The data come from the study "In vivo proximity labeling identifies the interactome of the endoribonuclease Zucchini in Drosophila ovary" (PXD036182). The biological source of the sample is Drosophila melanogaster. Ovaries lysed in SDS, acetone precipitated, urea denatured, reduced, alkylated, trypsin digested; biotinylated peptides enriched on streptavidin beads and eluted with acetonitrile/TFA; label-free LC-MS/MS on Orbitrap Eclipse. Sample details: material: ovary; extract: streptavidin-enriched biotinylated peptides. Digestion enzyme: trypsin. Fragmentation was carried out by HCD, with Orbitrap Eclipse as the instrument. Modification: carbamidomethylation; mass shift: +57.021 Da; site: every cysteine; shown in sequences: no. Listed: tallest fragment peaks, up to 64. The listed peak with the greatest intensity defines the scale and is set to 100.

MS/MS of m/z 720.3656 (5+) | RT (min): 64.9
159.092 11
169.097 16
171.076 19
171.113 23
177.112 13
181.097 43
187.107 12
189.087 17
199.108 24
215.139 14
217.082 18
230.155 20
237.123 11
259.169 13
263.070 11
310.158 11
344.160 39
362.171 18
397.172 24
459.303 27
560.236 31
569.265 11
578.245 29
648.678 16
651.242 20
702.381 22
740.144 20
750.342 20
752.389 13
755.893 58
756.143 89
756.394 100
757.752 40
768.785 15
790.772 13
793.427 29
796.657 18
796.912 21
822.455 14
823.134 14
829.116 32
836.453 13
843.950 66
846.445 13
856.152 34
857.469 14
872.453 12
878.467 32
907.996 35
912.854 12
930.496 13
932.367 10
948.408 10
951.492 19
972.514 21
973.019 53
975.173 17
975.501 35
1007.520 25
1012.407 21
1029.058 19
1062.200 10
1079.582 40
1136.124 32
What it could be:
- TDPTYPAGYM[+15.9949]DVITLEKTGEFFRLVYDVKGR [very strong, 99%]
Modifications: oxidation on M10
Precursor error: +1.5 ppm
Explained intensity: 60%
Bonds covered: 15 of 30
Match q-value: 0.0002
Species: Drosophila melanogaster
Order taken from the database: T1-D2, P3-Y5, G8-M10, G19-L24, V25-D27, V28-R31
Peak identities:
159.092 11 none
169.097 16 internal PA
171.076 19 none
171.113 23 internal PT-CO
177.112 13 none
181.097 43 internal PT-H2O
187.107 12 none
189.087 17 a2+
199.108 24 internal PT
215.139 14 internal IT
217.082 18 b2+
230.155 20 y4++
237.123 11 none
259.169 13 none
263.070 11 internal M[+15.9949]D
310.158 11 none
344.160 39 internal PTY-H2O
362.171 18 internal PTY
397.172 24 b4-H2O+
459.303 27 y4+
560.236 31 b5-H2O+
569.265 11 none
578.245 29 b5+
648.678 16 y16+++
651.242 20 internal PAGYM[+15.9949]D
702.381 22 none
740.144 20 none
750.342 20 none
752.389 13 none
755.893 58 none
756.143 89 none
756.394 100 y12-NH3++
757.752 40 y19+++
768.785 15 none
790.772 13 y20+++
793.427 29 y13++
796.657 18 none
796.912 21 none
822.455 14 none
823.134 14 none
829.116 32 y21+++
836.453 13 y7+
843.950 66 y14++
846.445 13 none
856.152 34 none
857.469 14 none
872.453 12 none
878.467 32 none
907.996 35 y15++
912.854 12 none
930.496 13 none
932.367 10 none
948.408 10 b9-H2O+
951.492 19 y24+++
972.514 21 y16++
973.019 53 none
975.173 17 y25+++
975.501 35 y25+++ iso1
1007.520 25 y26+++
1012.407 21 none
1029.058 19 y17++
1062.200 10 none
1079.582 40 y18++
1136.124 32 y19++